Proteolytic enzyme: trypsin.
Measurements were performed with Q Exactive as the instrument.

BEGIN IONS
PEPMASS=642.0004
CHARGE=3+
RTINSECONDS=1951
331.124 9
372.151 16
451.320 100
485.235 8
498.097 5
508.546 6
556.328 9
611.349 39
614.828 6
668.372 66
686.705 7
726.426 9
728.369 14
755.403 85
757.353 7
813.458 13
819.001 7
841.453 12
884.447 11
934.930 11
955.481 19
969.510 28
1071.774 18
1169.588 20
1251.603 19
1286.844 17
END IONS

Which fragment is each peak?
y1 +K(+304.21) 451.320 | y2 +C(+57.02) 611.349 | y3 +G 668.372 | y4 +S 755.403 | y5 +E 884.447 | y6 +A 955.481 | b4 372.151 | b5 +I 485.235 | b7 +SR 728.369 | b8 +I 841.453 | b9 +Q 969.510 | b11 +AE 1169.588 | a8 813.458

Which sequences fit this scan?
{"GGEQISRIQAESGC(+57.02)K(+304.21)": "99%"}

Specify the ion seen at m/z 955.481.
The peak at m/z 955.481 is y6: the last 6 residues (AESGCK), charge 1+.